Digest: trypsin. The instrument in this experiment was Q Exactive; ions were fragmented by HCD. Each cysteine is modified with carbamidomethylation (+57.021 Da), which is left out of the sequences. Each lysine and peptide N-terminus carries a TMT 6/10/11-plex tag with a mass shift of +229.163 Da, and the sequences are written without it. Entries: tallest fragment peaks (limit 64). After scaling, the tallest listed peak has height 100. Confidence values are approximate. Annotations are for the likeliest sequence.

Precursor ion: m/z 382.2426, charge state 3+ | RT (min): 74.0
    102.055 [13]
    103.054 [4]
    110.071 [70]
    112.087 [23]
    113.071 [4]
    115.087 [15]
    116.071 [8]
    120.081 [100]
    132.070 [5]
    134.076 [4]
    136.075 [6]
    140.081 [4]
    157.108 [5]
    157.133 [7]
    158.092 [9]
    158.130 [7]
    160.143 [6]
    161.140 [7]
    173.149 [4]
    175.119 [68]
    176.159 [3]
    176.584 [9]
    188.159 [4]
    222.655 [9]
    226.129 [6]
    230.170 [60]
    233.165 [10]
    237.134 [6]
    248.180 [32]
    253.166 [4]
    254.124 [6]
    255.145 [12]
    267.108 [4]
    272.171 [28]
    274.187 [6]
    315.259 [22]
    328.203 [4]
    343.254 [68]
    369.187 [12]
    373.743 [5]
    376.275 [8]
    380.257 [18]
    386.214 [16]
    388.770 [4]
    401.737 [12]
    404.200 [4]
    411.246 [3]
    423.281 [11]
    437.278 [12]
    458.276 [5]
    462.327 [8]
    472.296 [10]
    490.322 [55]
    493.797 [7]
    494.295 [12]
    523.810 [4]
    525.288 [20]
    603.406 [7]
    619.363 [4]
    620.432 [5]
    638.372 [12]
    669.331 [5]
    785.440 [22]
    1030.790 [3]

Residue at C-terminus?
Arginine, R.

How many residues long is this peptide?
The peptide has 7 residues.

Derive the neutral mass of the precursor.
It is 1143.706 Da, since (m/z − 1.00728) × 3 gives that value.

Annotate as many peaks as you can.
175.119 y(1), 272.171 y(2), 386.214 y(3), 328.203 y(5)(2+), 401.737 y(6)(2+), 343.254 b(1), 490.322 b(2), 603.406 b(3), 380.257 b(4)(2+), 437.278 b(5)(2+), 157.108 y(1)-H2O, 158.092 y(1)-NH3, 255.145 y(2)-NH3, 369.187 y(3)-NH3, 525.288 y(4)-NH3, 638.372 y(5)-NH3, 785.440 y(6)-NH3, 315.259 a(1), 462.327 a(2), 112.087 imm. R-NH3, 120.081 imm. F, 230.170 tag ion

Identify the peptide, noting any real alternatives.
IFIRNPR (prob. 99%)

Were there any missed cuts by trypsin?
Yes: after R4 (1 in all).

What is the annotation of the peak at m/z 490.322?
Ion: b(2). m/z: 490.322. Corresponds to the first 2 residues (IF), charge 1+.

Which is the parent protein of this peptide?
Unconventional myosin-Ib (Myo1b, P46735), residues 685 to 691.

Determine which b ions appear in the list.
b1, b2, b3, b4 and b5.